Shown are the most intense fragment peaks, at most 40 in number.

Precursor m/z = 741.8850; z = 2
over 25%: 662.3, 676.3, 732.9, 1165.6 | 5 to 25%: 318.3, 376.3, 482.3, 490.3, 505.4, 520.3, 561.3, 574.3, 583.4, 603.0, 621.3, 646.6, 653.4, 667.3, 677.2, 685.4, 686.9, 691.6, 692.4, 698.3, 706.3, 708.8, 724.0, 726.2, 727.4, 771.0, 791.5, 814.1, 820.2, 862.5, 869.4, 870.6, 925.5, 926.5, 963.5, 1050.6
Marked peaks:
mz,ion
318.3,y2
520.3,y4
621.3,y5
692.4,y6
490.3,b2
561.3,b3
662.3,b4
791.5,b5
862.5,b6
963.5,b7
1050.6,b8
1165.6,b9
732.9,precursor-H2O++
First choice: (tmt)-LFATEATSDWL [near certain]
Modifications: a TMT 6/10/11-plex tag on the N-terminus; Monoisotopic mass: 1481.7605 Da; Mass error: -3.4 ppm; From protein: Carbamoyl-phosphate synthase [ammonia], mitochondrial (Cps1, P07756); Residues: 1388-1398; Cleavage: one end was not made by the enzyme; Residues whose order the peaks leave open: L1-F2, W10-L11

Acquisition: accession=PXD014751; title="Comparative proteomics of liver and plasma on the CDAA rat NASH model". The analysed material came from Rattus norvegicus. Experimental condition: strain: Han Wistar (RjHan:WI); time: 12 weeks on diet; diet: CDAA and CSAA animals mixed in one TMT plex. The protein sample was treated with trypsin for digestion. Spectra from Orbitrap Fusion Lumos, fragmentation method CID. Fragments were measured at unit resolution, so match them within 0.5 m/z.